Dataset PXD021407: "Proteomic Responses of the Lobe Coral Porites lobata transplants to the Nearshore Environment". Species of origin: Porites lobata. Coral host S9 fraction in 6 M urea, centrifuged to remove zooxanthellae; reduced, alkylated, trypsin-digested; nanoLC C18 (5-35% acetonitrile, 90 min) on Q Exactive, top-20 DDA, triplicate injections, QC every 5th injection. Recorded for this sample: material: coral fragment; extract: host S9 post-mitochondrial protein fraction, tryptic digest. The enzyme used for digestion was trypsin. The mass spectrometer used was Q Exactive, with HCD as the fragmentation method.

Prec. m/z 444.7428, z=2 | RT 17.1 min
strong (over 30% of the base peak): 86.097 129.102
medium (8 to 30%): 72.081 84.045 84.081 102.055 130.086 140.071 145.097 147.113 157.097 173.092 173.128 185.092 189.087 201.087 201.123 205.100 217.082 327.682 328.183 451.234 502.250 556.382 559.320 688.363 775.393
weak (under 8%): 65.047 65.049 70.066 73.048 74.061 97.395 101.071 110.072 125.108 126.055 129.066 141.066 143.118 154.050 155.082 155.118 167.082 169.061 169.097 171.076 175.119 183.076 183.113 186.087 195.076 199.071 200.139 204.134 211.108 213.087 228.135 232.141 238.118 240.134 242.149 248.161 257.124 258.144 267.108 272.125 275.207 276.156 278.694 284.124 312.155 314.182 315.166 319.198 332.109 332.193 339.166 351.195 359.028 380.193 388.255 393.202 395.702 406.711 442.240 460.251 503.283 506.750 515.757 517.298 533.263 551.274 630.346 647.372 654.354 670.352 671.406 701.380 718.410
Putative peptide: LSEVQQGK
Conf.: 99%
Also possible: none found
Modified residues: none; Chemical formula: C37H65N11O14; Calculated monoisotopic mass: 887.4712 Da; Precursor mass error: -0.2 ppm; Bonds covered: 7 of 7; Measured neutral mass: 887.471 Da
Annotation:
86.097	imm. L/I
129.102	y1-H2O
173.128	a2
147.113	y1
102.055	imm. E
84.081	imm. K-NH3
84.045	imm. E-H2O
201.123	b2
130.086	y1-NH3
775.393	y7
688.363	y6
72.081	imm. V
559.320	y5
183.113	b2-H2O
101.071	imm. Q
332.193	y3
204.134	y2
312.155	b3-H2O
460.251	y4
315.166	y3-NH3
442.240	y4-H2O
670.352	y6-H2O
314.182	y3-H2O